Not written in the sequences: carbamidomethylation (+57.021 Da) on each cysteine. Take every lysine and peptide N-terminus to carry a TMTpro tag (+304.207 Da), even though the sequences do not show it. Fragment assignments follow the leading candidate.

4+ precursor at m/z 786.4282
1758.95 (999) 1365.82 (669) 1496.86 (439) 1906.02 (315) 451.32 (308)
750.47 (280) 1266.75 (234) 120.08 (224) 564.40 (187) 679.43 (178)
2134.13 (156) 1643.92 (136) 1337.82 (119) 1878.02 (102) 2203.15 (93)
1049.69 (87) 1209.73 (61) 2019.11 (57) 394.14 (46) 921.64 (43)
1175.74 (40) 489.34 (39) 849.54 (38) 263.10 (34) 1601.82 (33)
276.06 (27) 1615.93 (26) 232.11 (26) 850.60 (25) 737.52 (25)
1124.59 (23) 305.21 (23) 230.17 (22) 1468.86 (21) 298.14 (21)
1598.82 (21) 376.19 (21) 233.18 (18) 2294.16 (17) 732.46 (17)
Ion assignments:
451.32 → y1
564.40 → y2
679.43 → y3
750.47 → y4
849.54 → y5
1124.59 → y7
737.52 → b1
850.60 → b2
921.64 → b3
1049.69 → b4
1209.73 → b5
1266.75 → b6
1365.82 → b7
1496.86 → b8
1643.92 → b9
1758.95 → b10
1906.02 → b11
2019.11 → b12
2134.13 → b13
2294.16 → b14
732.46 → y4-H2O
1337.82 → a7
1468.86 → a8
1615.93 → a9
1878.02 → a11
263.10 → int(FD)
276.06 → int(DC)
376.19 → int(DFL)
394.14 → int(MFD)
120.08 → F immonium
305.21 → tag ion
Putative peptide: KLAQCGVMFDFLDCVADLK
Conf.: 99%
Formula: C122[13C]21H231N27[15N]6O38S3
Mass error: -0.3 ppm
Backbone bonds with an ion: 18 of 18
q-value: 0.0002
Protein match: Serine/threonine-protein phosphatase 2A 56 kDa regulatory subunit beta isoform (Ppp2r5b, Q80W83)
Taxon: Rattus norvegicus
Precursor neutral mass: 3141.684 Da

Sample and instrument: Organism(s): Rattus norvegicus. The sample: material: hippocampus; time: aged (70 weeks old at start); tmt mix: ethanol gavage and water gavage rats; fraction: 14. The proteins were cleaved with trypsin. Source instrument: Q Exactive HF.